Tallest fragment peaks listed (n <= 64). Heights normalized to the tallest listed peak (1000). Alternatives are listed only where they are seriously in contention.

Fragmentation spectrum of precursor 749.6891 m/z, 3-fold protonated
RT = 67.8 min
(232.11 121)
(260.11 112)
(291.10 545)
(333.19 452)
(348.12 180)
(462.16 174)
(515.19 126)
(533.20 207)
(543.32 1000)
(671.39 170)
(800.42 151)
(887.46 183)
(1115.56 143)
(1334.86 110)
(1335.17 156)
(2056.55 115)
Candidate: [+27.9949]-FDGNAC[+57.0215]VILNNNSEQPIGTR
Match confidence: highly likely
Other contenders: none found
Chemical formula: C93H147N29O34S; Monoisotopic mass: 2246.0386 Da; Share of listed intensity explained: 90%; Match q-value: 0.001
Fragment matches:
| m/z | ion |
|---|---|
| 333.19 | y3 |
| 543.32 | y5 |
| 671.39 | y6 |
| 800.42 | y7 |
| 887.46 | y8 |
| 1115.56 | y10 |
| 291.10 | b2 |
| 348.12 | b3 |
| 462.16 | b4 |
| 533.20 | b5 |
| 515.19 | b5-H2O |
| 232.11 | internal C[+57.0215]V-CO |
| 260.11 | internal C[+57.0215]V |

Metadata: Protein cleavage by trypsin. Fragmentation method: HCD.